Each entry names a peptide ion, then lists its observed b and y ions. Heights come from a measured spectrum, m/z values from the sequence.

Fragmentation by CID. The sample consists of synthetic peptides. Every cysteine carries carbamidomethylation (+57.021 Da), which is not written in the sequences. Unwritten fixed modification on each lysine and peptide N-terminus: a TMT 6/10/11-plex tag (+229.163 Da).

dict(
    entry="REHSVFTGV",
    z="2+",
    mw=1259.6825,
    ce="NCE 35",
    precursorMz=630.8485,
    mzs=np.array([276.1554, 370.2061, 386.2713, 419.7403, 423.2238, 493.2745, 515.3139, 522.2922, 543.7983, 572.3090, 609.3243, 652.3728, 739.4048, 746.3832, 838.4733, 875.4258, 985.5417, 1086.5894]),
    intensities=np.array([5.0, 12.0, 13.0, 34.0, 7.0, 56.0, 17.0, 40.0, 35.0, 100.0, 36.0, 12.0, 5.0, 14.0, 14.0, 2.0, 11.0, 2.0]),
    assignment=["y(3)", "b(4)++", "b(1)", "b(5)++", "y(4)", "b(6)++", "b(2)", "y(5)", "b(7)++", "b(8)++", "y(6)", "b(3)", "b(4)", "y(7)", "b(5)", "y(8)", "b(6)", "b(7)"]
)

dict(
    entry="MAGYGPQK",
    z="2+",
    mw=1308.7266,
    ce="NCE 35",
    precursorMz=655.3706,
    mzs=np.array([329.7079, 361.2107, 376.2757, 411.2396, 432.2478, 489.2693, 504.3343, 601.3871, 658.4086, 709.3541, 806.4068, 821.4719, 878.4933, 934.4654, 949.5305]),
    intensities=np.array([2.0, 70.0, 50.0, 1.0, 55.0, 84.0, 10.0, 69.0, 10.0, 54.0, 2.0, 35.0, 88.0, 31.0, 100.0]),
    assignment=["y(4)++", "b(1)", "y(1)", "y(5)++", "b(2)", "b(3)", "y(2)", "y(3)", "y(4)", "b(5)", "b(6)", "y(5)", "y(6)", "b(7)", "y(7)"]
)

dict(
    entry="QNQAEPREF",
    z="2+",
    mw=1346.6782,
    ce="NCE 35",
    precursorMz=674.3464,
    mzs=np.array([358.2288, 472.2717, 527.2856, 548.2827, 591.8069, 600.3303, 748.3624, 800.4100, 876.4210, 990.4639]),
    intensities=np.array([4.0, 3.0, 12.0, 93.0, 18.0, 33.0, 3.0, 100.0, 2.0, 6.0]),
    assignment=["b(1)", "b(2)", "b(7)++", "y(4)", "b(8)++", "b(3)", "y(6)", "b(5)", "y(7)", "y(8)"]
)

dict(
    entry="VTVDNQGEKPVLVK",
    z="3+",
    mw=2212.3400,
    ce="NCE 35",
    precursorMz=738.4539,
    mzs=np.array([329.2386, 344.2520, 376.2757, 430.2863, 475.3441, 529.3547, 571.4073, 588.4282, 635.9286, 644.3817, 664.4393, 687.4966, 715.4062, 728.4686, 758.4246, 763.9326, 784.5494, 785.4901, 813.4668, 843.0035, 870.0088, 886.4832, 892.5377, 919.5430, 943.5046, 1072.5472, 1141.8073, 1327.8713]),
    intensities=np.array([11.0, 1.0, 25.0, 9.0, 14.0, 7.0, 31.0, 12.0, 2.0, 57.0, 30.0, 7.0, 61.0, 6.0, 7.0, 4.0, 55.0, 100.0, 12.0, 25.0, 7.0, 3.0, 10.0, 15.0, 41.0, 6.0, 2.0, 2.0]),
    assignment=["b(1)", "y(4)++", "y(1)", "b(2)", "y(2)", "b(3)", "y(6)++", "y(3)", "y(7)++", "b(4)", "y(8)++", "y(4)", "b(9)++", "y(9)++", "b(5)", "b(10)++", "y(5)", "y(10)++", "b(11)++", "y(11)++", "b(12)++", "b(6)", "y(12)++", "b(13)++", "b(7)", "b(8)", "y(6)", "y(8)"]
)

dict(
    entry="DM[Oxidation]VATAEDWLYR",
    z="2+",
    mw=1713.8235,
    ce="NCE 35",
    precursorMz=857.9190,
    mzs=np.array([338.1823, 345.1971, 451.2664, 492.2325, 527.2536, 591.3010, 637.3456, 662.3381, 752.3726, 763.3857, 834.4229, 881.4152, 952.4523, 963.4655, 1053.5000, 1078.4924, 1124.5371, 1223.6055, 1264.5718, 1370.6409, 1377.6558, 1540.7191]),
    intensities=np.array([1.0, 12.0, 1.0, 4.0, 5.0, 4.0, 100.0, 5.0, 16.0, 4.0, 5.0, 3.0, 7.0, 8.0, 9.0, 47.0, 12.0, 6.0, 3.0, 5.0, 3.0, 3.0]),
    assignment=["y(2)", "b(1)", "y(3)", "b(2)", "y(8)++", "b(3)", "y(4)", "b(4)", "y(5)", "b(5)", "b(6)", "y(6)", "y(7)", "b(7)", "y(8)", "b(8)", "y(9)", "y(10)", "b(9)", "y(11)", "b(10)", "b(11)"]
)

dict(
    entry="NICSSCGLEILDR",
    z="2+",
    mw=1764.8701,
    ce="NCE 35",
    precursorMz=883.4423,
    mzs=np.array([344.2131, 403.2299, 457.2972, 516.3140, 617.3278, 645.3566, 655.2974, 704.3599, 711.8394, 758.4407, 791.3919, 815.4622, 951.4225, 975.4928, 1008.4440, 1062.5248, 1121.5281, 1149.5569, 1250.5707, 1309.5875, 1363.6548, 1422.6715, 1476.7388, 1591.7657]),
    intensities=np.array([25.0, 9.4, 31.2, 43.8, 28.1, 9.4, 3.1, 21.9, 25.0, 6.2, 15.6, 21.9, 37.5, 12.5, 25.0, 25.0, 28.1, 40.6, 75.0, 59.4, 31.2, 34.4, 12.5, 100.0]),
    assignment=["b(1)", "y(3)", "b(2)", "y(4)", "b(3)", "y(5)", "y(11)++", "b(4)", "y(12)++", "y(6)", "b(5)", "y(7)", "b(6)", "y(8)", "b(7)", "y(9)", "b(8)", "y(10)", "b(9)", "y(11)", "b(10)", "y(12)", "b(11)", "b(12)"]
)

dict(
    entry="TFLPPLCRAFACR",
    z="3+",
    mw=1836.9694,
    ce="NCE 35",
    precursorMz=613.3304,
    mzs=np.array([175.1190, 331.2179, 335.1496, 390.7003, 406.1867, 470.7156, 478.2863, 527.2577, 553.2551, 575.7841, 591.3704, 624.2922, 643.3680, 680.8525, 688.4232, 716.9023, 752.4208, 754.3867, 832.4362, 898.5599, 1058.5906]),
    intensities=np.array([3.3, 10.0, 3.3, 5.0, 6.7, 3.3, 35.0, 3.3, 15.0, 10.0, 100.0, 58.4, 8.3, 18.3, 3.3, 20.0, 25.0, 43.3, 25.0, 10.0, 1.7]),
    assignment=["y(1)", "b(1)", "y(2)", "y(6)++", "y(3)", "y(7)++", "b(2)", "y(8)++", "y(4)", "y(9)++", "b(3)", "y(5)", "b(9)++", "y(11)++", "b(4)", "b(10)++", "b(11)++", "y(12)++", "b(12)++", "b(6)", "b(7)"]
)

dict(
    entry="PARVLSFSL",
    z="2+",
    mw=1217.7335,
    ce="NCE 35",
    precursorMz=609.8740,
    mzs=np.array([219.1339, 327.2230, 366.2024, 383.7605, 398.2601, 427.2765, 453.2344, 500.8107, 544.3267, 554.3612, 566.3184, 653.4296, 766.5137, 821.4880, 853.5457, 892.5251, 1000.6141, 1087.6461]),
    intensities=np.array([8.6, 5.2, 1.7, 8.6, 3.4, 17.2, 3.4, 36.2, 100.0, 77.6, 13.8, 3.4, 12.1, 3.4, 10.3, 6.9, 12.1, 3.4]),
    assignment=["y(2)", "b(1)", "y(3)", "b(5)++", "b(2)", "b(6)++", "y(4)", "b(7)++", "b(8)++", "b(3)", "y(5)", "b(4)", "b(5)", "y(7)", "b(6)", "y(8)", "b(7)", "b(8)"]
)

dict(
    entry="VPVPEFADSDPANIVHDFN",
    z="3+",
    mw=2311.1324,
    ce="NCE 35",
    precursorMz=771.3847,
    mzs=np.array([329.2386, 372.6874, 395.1561, 429.7089, 513.7538, 525.3598, 532.2150, 571.2673, 614.7833, 631.2834, 672.2968, 707.8153, 744.3675, 751.4551, 781.3495, 858.4105, 894.3972, 898.5236, 929.4476, 943.9314, 959.4990, 969.5607, 992.4578, 1017.0125, 1026.5004, 1084.5876, 1090.5468, 1141.5272, 1171.6196, 1286.6466, 1343.5862]),
    intensities=np.array([7.0, 2.0, 1.0, 2.0, 6.0, 24.0, 10.0, 2.0, 4.0, 17.0, 39.0, 9.0, 16.0, 37.0, 2.0, 11.0, 3.0, 9.0, 8.0, 1.0, 9.0, 9.0, 2.0, 13.0, 23.0, 2.0, 100.0, 3.0, 14.0, 10.0, 5.0]),
    assignment=["b(1)", "y(6)++", "y(3)", "y(7)++", "y(9)++", "b(3)", "y(4)", "y(10)++", "y(11)++", "y(5)", "y(12)++", "y(13)++", "y(6)", "b(5)", "y(14)++", "y(7)", "y(16)++", "b(6)", "y(8)", "y(17)++", "b(16)++", "b(7)", "y(18)++", "b(17)++", "y(9)", "b(8)", "b(18)++", "y(10)", "b(9)", "b(10)", "y(12)"]
)